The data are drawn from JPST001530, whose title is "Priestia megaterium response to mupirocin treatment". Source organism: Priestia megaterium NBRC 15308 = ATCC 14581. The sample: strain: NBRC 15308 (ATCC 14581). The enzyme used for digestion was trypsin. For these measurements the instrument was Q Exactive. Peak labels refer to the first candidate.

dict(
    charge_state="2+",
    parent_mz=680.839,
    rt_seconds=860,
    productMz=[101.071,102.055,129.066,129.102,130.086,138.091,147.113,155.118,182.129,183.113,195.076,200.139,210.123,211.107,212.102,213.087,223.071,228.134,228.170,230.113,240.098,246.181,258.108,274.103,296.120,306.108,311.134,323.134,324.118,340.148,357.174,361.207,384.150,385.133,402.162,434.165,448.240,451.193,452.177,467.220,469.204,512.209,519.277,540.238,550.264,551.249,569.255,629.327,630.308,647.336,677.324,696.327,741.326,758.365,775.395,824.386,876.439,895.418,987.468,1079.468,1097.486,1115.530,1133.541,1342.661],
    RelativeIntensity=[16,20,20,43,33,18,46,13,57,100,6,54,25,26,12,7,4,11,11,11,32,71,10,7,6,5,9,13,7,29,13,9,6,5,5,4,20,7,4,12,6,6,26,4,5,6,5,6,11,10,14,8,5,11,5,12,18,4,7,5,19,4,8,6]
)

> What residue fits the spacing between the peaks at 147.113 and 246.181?
It works out to 99.068, which fits valine (V) (residue mass 99.068).

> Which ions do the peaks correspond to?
{"y1 +K": 147.113, "y2 +V": 246.181, "y3 +D": 361.207, "y4 +S": 448.240, "y5 +A": 519.277, "y6 +Q": 647.336, "y7 +Q": 775.395, "y8 +T": 876.439, "y10 +EQ": 1133.541, "b2 +QV": 228.134, "b3 +E": 357.174, "y1-H2O": 129.102, "y1-NH3": 130.086, "y2-H2O": 228.170, "y6-H2O": 629.327, "y6-NH3": 630.308, "y7-NH3": 758.365, "y9-NH3": 987.468, "y10-H2O": 1115.530, "b2-H2O": 210.123, "b2-NH3": 211.107, "b3-NH3": 340.148, "b4-H2O": 467.220, "b5-NH3": 569.255, "b6-H2O": 696.327, "b7-H2O": 824.386, "b8-H2O": 895.418, "b10-H2O": 1097.486, "a1": 101.071, "a2": 200.139, "int. QT-H2O": 212.102, "int. QT": 230.113, "int. EQ-H2O": 240.098, "int. EQ": 258.108, "int. ASD": 274.103, "int. QASD": 402.162, "imm. E": 102.055}

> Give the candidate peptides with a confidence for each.
QVEQTQQASDVK (0.99)

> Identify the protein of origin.
UDP-N-acetylglucosamine 1-carboxyvinyltransferase (murA, A0A0B6AJU0), residues 423 to 434.

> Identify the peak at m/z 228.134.
The peak at m/z 228.134 is the ion b2, which here means the first 2 residues (QV), charge 1+.

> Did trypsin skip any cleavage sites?
Zero missed sites.

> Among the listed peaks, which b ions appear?
b2 and b3.